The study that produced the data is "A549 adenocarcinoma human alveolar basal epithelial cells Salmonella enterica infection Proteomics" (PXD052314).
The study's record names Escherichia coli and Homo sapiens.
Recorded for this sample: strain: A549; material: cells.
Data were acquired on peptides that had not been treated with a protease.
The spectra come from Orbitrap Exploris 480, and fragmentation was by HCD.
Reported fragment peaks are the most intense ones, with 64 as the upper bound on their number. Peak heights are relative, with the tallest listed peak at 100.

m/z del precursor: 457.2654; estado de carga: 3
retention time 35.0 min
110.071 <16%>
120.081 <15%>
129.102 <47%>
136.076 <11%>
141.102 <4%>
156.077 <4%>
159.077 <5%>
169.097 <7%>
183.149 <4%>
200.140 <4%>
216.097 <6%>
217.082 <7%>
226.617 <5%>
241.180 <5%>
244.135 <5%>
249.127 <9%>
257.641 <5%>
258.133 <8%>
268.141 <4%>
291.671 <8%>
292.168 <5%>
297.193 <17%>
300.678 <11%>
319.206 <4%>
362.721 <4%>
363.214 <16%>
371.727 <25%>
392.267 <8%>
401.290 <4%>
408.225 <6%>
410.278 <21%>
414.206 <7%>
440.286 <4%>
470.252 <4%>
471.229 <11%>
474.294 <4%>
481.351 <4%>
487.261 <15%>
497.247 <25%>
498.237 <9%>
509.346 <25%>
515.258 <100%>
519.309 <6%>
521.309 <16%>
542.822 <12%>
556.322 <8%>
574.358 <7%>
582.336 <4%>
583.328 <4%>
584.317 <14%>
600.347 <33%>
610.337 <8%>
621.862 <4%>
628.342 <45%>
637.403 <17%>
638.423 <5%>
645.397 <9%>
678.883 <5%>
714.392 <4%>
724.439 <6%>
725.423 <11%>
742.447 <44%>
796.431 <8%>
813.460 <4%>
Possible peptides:
#1 QRETIPAKLVQS (0.99)
Modified residues: none
Molecular formula: C59H104N18O19
Monoisotopic mass: 1368.7725 Da
Organism: Homo sapiens
Neutral mass: 1368.774 Da
Peak assignments: b4+ (515.26) | b5+ (628.34) | y7+ (742.45) | a5+ (600.35) | b4-H2O+ (497.25) | y7++ (371.73) | int PAKLV (509.35) | int IPAK (410.28) | int PAK (297.19) | int PAKLVQ (637.40) | y7-NH3++ (363.21) | a4+ (487.26) | y7-NH3+ (725.42) | y6+ (645.40) | b4-H2O++ (249.13) | b7+ (796.43) | b4++ (258.13) | b5-H2O+ (610.34) | b3+ (414.21) | y2-NH3+ (217.08) | int PA (169.10) | y5+ (574.36) | b9++ (519.31) | y2-H2O+ (216.10) | y7-H2O+ (724.44) | int PA-CO (141.10) | y7-H2O++ (362.72) | int AK (200.14) | b2-NH3+ (268.14)